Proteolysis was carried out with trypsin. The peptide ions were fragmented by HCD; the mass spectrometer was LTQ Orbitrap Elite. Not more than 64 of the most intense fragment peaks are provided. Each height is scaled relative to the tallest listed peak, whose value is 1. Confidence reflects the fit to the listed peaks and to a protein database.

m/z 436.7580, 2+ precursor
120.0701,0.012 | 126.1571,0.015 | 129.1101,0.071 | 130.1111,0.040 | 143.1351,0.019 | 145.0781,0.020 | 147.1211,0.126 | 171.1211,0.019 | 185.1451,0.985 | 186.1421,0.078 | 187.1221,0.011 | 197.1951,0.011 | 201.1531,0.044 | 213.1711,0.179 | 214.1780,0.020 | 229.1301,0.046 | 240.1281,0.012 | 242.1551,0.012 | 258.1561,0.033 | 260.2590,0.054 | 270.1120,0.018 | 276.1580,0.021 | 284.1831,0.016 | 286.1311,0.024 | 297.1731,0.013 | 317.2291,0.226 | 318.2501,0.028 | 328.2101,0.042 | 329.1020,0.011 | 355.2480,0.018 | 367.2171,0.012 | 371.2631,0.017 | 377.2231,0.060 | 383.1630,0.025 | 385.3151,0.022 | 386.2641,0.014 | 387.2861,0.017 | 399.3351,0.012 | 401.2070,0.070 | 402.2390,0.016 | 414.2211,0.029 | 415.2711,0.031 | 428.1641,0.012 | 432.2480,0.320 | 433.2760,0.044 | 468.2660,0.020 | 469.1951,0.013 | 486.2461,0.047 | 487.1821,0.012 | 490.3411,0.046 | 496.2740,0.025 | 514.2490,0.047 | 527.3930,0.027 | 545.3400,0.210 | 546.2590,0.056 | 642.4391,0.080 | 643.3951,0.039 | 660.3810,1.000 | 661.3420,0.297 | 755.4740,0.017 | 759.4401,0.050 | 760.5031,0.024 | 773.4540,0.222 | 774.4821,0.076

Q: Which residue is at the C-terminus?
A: The residue is lysine (K).

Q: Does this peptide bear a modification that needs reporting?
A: Modifications to report: none.

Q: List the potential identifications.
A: VIDLDGIK [0.99]

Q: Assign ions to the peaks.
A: 147.12: y1; 213.17: b2; 214.18: b2+i; 317.23: y3; 414.22: y4-H2O; 432.25: y4; 545.34: y5; 660.38: y6; 755.47: y7-H2O; 773.45: y7

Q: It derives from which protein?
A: Large ribosomal subunit protein uL10 (rplJ, B8I5N0, Ruminiclostridium cellulolyticum), residues 118 to 125.

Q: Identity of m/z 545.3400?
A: For m/z 545.3400, the assignment is y5: the last 5 residues (LDGIK), charge 1+.